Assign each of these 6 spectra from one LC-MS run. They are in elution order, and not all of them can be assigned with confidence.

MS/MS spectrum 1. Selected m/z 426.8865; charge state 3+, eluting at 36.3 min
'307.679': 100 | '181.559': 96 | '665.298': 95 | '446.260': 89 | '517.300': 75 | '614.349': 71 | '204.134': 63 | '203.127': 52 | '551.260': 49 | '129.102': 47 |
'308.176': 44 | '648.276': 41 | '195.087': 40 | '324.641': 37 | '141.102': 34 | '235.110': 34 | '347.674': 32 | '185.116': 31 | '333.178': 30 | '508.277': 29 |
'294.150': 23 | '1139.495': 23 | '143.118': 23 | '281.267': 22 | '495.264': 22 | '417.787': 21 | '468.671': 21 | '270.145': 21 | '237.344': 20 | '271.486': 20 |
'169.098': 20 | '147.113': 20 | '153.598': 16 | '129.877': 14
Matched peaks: 129.10 y1-H2O; 141.10 internal PA-CO; 147.11 y1; 169.10 internal PA; 195.09 b2; 307.68 y5 2+; 308.18 b3; 324.64 b6-NH3 2+; 333.18 y2; 446.26 y3; 517.30 y4; 551.26 b5; 614.35 y5; 648.28 b6-NH3; 665.30 b6
Candidates:
  GHLENNPALE(cam)K	medium, 70%

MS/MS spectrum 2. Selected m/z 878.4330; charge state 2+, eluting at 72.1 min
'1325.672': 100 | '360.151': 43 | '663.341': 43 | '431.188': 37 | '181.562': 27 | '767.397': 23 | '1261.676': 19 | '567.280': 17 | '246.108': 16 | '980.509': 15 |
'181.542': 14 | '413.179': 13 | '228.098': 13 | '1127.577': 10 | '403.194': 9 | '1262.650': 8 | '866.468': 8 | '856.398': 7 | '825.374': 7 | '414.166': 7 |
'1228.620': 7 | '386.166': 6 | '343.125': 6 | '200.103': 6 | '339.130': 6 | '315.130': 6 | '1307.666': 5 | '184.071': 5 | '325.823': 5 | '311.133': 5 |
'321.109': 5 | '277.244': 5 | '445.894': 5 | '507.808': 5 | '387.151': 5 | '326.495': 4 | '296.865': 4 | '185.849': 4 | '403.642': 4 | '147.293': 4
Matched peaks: 228.10 b2-H2O; 246.11 b2; 360.15 b4; 403.19 a5; 413.18 b5-H2O; 431.19 b5; 567.28 y5; 663.34 y12 2+; 767.40 y7; 866.47 y8; 980.51 y9; 1127.58 y10; 1228.62 y11; 1261.68 y12-CH4SO; 1307.67 y12-H2O; 1325.67 y12
Candidates:
  (cam)-STGGAPTFNVTVTM(ox)TAK	medium, 65%

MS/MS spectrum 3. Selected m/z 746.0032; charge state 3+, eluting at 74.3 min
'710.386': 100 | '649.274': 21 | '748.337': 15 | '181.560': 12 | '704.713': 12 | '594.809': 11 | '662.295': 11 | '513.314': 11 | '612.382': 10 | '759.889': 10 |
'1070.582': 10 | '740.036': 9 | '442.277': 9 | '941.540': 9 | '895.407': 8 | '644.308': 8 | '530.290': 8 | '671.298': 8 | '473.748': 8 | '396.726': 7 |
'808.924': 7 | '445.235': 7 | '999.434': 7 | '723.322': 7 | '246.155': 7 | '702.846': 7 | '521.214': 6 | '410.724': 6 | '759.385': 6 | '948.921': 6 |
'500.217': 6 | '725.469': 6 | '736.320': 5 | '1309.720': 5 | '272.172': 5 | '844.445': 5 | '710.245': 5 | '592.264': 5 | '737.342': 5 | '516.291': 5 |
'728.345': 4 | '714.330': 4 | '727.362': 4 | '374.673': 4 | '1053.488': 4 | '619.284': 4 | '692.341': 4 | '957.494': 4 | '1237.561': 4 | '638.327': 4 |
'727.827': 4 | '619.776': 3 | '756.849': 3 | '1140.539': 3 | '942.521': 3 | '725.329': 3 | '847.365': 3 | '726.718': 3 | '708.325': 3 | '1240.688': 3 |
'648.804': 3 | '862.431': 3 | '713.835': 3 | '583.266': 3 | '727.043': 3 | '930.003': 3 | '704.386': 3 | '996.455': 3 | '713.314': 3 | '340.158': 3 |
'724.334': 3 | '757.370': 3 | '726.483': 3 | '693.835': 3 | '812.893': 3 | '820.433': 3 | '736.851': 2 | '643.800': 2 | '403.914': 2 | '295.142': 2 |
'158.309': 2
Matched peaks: 246.16 y2; 340.16 b3; 374.67 y6 2+; 500.22 b8 2+; 521.21 y4; 592.26 b10 2+; 619.28 y11 2+; 649.27 y5; 662.30 b12-H2O 2+; 671.30 b12 2+; 736.32 b13-NH3 2+; 748.34 y6; 895.41 y7; 948.92 y16 2+; 996.46 y8; 999.43 b8; 1053.49 y9; 1237.56 y11
Candidates:
  (cam)-GPQLFHM(ox)DPSGTFVQC(cam)DAR	medium, 65%

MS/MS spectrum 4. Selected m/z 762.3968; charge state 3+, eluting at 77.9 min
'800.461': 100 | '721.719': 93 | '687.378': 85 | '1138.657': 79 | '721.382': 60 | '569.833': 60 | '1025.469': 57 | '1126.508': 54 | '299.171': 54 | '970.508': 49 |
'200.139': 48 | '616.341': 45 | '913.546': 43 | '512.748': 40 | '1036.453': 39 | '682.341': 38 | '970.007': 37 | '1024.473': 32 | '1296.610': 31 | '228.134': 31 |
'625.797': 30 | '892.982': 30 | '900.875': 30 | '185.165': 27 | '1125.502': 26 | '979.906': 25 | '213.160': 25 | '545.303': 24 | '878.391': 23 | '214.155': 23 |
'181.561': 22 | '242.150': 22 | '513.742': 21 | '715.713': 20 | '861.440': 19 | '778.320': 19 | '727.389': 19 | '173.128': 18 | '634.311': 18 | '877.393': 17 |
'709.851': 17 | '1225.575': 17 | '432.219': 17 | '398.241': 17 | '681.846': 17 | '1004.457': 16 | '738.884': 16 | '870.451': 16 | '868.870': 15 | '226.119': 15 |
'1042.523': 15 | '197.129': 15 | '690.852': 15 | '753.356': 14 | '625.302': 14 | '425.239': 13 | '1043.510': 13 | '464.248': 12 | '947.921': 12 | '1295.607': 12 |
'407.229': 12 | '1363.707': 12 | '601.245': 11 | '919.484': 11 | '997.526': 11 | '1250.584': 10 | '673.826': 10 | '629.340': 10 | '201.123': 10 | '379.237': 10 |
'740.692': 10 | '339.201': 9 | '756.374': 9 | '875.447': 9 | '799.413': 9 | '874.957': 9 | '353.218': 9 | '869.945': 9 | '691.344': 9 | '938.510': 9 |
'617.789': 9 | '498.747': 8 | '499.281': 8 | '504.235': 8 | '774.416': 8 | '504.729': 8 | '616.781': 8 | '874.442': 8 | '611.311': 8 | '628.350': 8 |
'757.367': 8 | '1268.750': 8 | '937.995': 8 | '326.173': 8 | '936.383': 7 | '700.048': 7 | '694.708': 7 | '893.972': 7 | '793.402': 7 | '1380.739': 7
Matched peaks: 299.17 b2; 339.20 internal PQI; 432.22 y3; 499.28 b4; 545.30 y4; 569.83 y10 2+; 616.34 y5; 687.38 y6; 756.37 b6-H2O; 800.46 y7; 913.55 y8; 1138.66 y10
Candidates:
  (cam)-QLTVQM(ox)MQNPQILAALQER	very low, 25%

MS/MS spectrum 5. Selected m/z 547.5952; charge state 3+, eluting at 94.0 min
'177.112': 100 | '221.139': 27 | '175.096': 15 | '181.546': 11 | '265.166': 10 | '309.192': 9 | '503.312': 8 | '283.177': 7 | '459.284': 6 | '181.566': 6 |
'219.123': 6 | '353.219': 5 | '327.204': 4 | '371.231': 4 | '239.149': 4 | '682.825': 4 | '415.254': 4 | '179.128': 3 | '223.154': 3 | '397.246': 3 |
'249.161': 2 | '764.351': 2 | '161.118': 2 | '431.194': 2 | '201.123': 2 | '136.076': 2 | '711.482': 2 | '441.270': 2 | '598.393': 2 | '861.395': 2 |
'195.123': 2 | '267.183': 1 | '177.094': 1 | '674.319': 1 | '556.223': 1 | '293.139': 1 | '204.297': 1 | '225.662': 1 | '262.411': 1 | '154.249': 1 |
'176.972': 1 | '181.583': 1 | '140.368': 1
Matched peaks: 136.08 imm. Y; 249.16 a2; 431.19 y6 2+; 682.83 y10 2+; 764.35 y11 2+; 861.40 y6
Candidates:
  LYENFISEFEH(cam)R	very low, 15%
  LYENFISEFE(cam)HR	very low, 10%
  LYENFISE(cam)FEHR	very low, 10%

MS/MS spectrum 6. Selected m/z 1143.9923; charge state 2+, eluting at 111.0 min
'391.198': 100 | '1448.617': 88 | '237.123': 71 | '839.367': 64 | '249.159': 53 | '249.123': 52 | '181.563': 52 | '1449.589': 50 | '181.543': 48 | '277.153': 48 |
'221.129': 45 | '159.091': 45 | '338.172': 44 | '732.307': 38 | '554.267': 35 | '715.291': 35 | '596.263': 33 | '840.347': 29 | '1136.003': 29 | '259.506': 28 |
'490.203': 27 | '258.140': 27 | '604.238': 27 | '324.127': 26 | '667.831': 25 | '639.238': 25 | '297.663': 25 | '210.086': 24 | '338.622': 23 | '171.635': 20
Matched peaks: 159.09 imm. W; 221.13 internal TF-CO; 237.12 y2; 249.12 internal TF; 249.16 a2; 277.15 b2; 338.17 y3; 391.20 b3; 554.27 b4; 596.26 y6; 839.37 y8; 1448.62 b12
Candidates:
  YINYYDM(ox)NAANVGWNGSTFA	fairly high, 90%
Calculated monoisotopic mass: 2285.9688 Da | Specificity: one end was not made by the enzyme | Order not fixed by the main ion series: Y1-I2, Y5-V12, G13-W14, N15-S17, F19-A20

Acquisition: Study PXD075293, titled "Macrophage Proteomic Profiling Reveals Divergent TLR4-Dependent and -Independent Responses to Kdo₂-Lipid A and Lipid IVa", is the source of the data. The biological source of the sample is Mus musculus. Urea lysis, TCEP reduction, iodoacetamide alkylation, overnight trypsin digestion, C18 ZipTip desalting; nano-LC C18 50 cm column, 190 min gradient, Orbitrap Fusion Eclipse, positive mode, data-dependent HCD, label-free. The sample: strain: immortalized bone-marrow-derived macrophages (iBMDM); material: cells; genotype: wild type; treatment: Pam3CSK4 priming then transfected Kdo2-lipid A (double stimulation); time: 6 h priming then 24 h transfection. The proteins had been digested by trypsin. For these spectra the fragmentation method was HCD.